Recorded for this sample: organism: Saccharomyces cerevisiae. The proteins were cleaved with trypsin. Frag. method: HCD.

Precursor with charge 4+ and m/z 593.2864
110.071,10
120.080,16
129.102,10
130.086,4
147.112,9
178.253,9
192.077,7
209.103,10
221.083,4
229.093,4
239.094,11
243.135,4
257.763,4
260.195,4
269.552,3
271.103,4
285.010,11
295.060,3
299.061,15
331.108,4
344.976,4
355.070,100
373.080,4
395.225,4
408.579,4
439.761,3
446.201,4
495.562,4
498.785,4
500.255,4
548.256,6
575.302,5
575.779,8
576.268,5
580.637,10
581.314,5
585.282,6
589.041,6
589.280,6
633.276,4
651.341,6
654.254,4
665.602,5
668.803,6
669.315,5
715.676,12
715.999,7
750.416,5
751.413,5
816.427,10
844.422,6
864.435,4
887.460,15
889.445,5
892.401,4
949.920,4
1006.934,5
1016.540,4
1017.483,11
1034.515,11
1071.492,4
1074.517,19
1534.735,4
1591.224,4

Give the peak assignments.
110.071 immonium H | 120.080 immonium F | 129.102 y1-H2O | 130.086 y1-NH3 | 147.112 y1 | 209.103 b2 | 260.195 y2 | 446.201 b11 3+ | 589.041 prec-NH3 4+ | 633.276 b16 3+ | 668.803 b11 2+ | 816.427 y7 | 887.460 y8 | 892.401 b15 2+ | 1017.483 y17 2+ | 1034.515 y9 | 1071.492 b9

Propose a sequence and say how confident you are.
AHQKEDNTFQHFANDNNVLK
Confidence: very high

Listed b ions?
b2, b9, b11, b15 and b16.

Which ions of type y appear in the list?
y1, y2, y7, y8, y9 and y17.

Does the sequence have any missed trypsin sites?
Yes, 1; the enzyme did not cut after K4.

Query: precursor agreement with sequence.
With a calculated m/z of 593.2860, the error comes to +0.7 ppm.